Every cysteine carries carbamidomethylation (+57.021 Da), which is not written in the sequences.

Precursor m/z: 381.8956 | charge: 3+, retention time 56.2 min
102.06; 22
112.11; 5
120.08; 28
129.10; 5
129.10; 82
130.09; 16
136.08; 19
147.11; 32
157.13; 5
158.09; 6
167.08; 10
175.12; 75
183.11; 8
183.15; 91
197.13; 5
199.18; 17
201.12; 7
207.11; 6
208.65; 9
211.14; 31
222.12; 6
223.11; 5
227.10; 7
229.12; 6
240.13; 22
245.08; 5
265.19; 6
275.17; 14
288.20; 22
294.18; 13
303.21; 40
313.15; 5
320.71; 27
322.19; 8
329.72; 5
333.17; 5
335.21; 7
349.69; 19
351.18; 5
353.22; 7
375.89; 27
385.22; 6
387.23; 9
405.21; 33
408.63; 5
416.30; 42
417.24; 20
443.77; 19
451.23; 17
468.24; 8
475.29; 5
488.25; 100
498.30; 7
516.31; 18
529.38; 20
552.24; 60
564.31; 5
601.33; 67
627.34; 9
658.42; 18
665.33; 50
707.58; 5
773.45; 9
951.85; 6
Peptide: KEIEDIIRK, medium, 70% or KEIDEIIRK, very low, 30%
The order of two neighbouring residues is in doubt.
Annotation for the leading candidate: immonium E (102.06) | y(1)-H2O (129.10) | y(1)-NH3 (130.09) | y(1) (147.11) | y(3)(2+) (208.65) | b(2)-H2O (240.13) | y(4)(2+) (265.19) | y(2) (303.21) | b(3)-H2O (353.22) | prec-H2O(3+) (375.89) | y(6)(2+) (387.23) | y(3) (416.30) | y(7)(2+) (443.77) | int(DIIR) (498.30) | y(4) (529.38) | y(6) (773.45)

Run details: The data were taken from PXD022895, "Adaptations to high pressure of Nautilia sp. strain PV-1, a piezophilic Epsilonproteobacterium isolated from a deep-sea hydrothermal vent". Sample source (organism): Nautilia sp. PV-1. The study examines how hydrostatic pressure affects protein expression in a piezophilic, thermophilic, chemolithoautotrophic deep-sea vent bacterium. Cells were grown in a high-pressure continuous culture at high pressure (20 MPa) and low pressure, and in low-pressure batch culture, and compared by label-free spectral-counting proteomics with two biological and two technical replicates. Digested with trypsin. The instrument used was Q Exactive HF.